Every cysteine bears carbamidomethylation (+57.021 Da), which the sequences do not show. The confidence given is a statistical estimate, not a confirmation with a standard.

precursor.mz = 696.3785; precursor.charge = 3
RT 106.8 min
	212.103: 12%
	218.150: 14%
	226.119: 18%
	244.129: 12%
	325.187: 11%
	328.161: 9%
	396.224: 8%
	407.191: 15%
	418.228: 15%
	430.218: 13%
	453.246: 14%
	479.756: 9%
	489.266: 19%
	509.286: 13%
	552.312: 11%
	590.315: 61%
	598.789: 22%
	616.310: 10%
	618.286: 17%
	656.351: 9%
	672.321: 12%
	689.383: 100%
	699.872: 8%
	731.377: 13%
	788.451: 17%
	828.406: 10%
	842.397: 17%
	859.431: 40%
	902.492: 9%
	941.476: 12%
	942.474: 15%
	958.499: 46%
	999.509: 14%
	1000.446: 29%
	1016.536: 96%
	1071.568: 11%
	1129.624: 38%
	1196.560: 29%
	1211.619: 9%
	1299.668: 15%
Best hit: DKYPNLQVIGGNVVTAAQ[Deamidated]AK
Reliability: near certain
PTMs: deamidation on Q18
Chemical formula: C92H151N25O30
Monoisotopic mass: 2086.1059 Da
Precursor error: +3.7 ppm
Share of listed intensity explained: 79%
Bond coverage: 14 of 19
From protein: Inosine-5'-monophosphate dehydrogenase 2 (IMPDH2, P12268)
Order taken from the database: D1-K2, P4-N5, A17-Q18, A19-K20
Assignments:
| m/z | ion |
|---|---|
| 212.103 | internal PN |
| 218.150 | y2 |
| 226.119 | b2-H2O |
| 244.129 | b2 |
| 325.187 | internal PNL |
| 328.161 | internal GGNV |
| 407.191 | b3 |
| 418.228 | y4 |
| 430.218 | b7^2 |
| 453.246 | internal PNLQ |
| 479.756 | b8^2 |
| 489.266 | y5 |
| 552.312 | internal PNLQV |
| 590.315 | y6 |
| 618.286 | b5 |
| 689.383 | y7 |
| 699.872 | b13^2 |
| 731.377 | b6 |
| 788.451 | y8 |
| 842.397 | b7-NH3 |
| 859.431 | b7 |
| 902.492 | y9 |
| 941.476 | b8-NH3 |
| 958.499 | b8 |
| 999.509 | y11-NH3 |
| 1016.536 | y11 |
| 1129.624 | y12 |
| 1299.668 | b12 |

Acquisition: Sample: Homo sapiens. The enzyme used for digestion was trypsin. Ions fragmented via HCD.